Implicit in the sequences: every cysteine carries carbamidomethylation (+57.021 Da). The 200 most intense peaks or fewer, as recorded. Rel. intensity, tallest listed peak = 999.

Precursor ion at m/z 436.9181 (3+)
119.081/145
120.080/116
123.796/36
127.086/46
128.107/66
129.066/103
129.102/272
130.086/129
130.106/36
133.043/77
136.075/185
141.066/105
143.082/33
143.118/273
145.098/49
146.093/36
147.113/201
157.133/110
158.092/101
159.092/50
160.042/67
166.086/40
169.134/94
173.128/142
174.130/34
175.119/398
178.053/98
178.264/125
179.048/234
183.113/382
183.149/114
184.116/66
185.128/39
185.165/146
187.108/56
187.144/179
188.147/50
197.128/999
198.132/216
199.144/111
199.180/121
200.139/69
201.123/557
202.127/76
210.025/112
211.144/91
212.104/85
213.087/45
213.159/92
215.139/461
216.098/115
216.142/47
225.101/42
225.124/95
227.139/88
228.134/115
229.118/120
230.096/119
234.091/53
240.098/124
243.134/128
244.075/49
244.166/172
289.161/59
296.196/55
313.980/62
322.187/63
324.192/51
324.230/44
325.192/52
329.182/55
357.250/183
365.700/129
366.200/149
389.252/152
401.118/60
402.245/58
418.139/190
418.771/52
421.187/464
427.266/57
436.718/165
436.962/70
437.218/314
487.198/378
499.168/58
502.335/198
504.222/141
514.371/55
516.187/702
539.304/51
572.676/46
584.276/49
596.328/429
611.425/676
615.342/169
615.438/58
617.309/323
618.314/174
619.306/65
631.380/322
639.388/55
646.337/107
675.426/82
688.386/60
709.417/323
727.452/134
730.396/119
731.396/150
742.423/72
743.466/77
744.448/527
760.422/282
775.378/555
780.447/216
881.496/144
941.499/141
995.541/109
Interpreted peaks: y(1) (175.12) | y(2) (289.16) | y(3) (402.25) | y(4) (539.30) | y(5) (596.33) | y(6) (709.42) | y(7) (780.45) | y(8) (881.50) | y(9) (995.54) | b(2) (201.12) | y(1)-NH3 (158.09) | b(2)-H2O (183.11) | b(3)-H2O (296.20) | a(2) (173.13) | a(2) 13C (174.13) | b(2)-H2O 13C (184.12) | b(2) 13C (202.13)
Best hit: VTINTAIGHINR (confident)
PTMs: none | Molecular formula: C56H97N19O17 | Matched intensity: 18% | Bond coverage: 10 of 11 | From protein: Endoribonuclease Dicer (Dicer1, Q8R418) | Protein positions: 625-636 | Taxon: Mus musculus | Precursor neutral mass: 1307.732 Da | Order not fixed by the main ion series: V1-T2

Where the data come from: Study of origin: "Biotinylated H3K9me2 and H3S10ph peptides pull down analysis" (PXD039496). Sample: Mus musculus. The peptides result from digestion with trypsin. The instrument used was Orbitrap Fusion Lumos. Peaks come from MaxQuant's processed lists, in which most multiply charged fragments are given as 1+.